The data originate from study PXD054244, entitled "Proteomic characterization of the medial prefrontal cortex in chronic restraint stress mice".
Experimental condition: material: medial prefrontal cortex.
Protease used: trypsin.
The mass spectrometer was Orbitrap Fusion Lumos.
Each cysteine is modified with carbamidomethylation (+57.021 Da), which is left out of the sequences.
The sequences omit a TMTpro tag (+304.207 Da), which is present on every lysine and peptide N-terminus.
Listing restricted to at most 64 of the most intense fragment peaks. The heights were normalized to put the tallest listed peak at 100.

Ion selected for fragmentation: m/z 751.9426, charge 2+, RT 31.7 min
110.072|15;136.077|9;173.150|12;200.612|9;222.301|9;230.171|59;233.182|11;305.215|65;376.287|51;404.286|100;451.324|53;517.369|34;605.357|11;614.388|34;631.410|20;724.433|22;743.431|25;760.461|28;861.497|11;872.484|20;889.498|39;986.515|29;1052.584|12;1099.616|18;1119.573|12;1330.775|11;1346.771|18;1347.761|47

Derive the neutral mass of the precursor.
From (m/z − 1.00728) × 2 we get 1501.871 Da.

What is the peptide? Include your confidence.
VINEEYK [0.99]

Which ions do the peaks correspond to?
136.077: Y immonium | 305.215: tag ion | 376.287: a1 | 404.286: b1 | 451.324: y1 | 517.369: b2 | 614.388: y2 | 631.410: b3 | 743.431: y3 | 760.461: b4 | 872.484: y4 | 889.498: b5 | 986.515: y5 | 1052.584: b6 | 1099.616: y6

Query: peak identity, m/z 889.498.
m/z: 889.498 | Ion: b5 | Description: the first 5 residues (VINEE), charge 1+

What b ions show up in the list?
b1, b2, b3, b4, b5 and b6.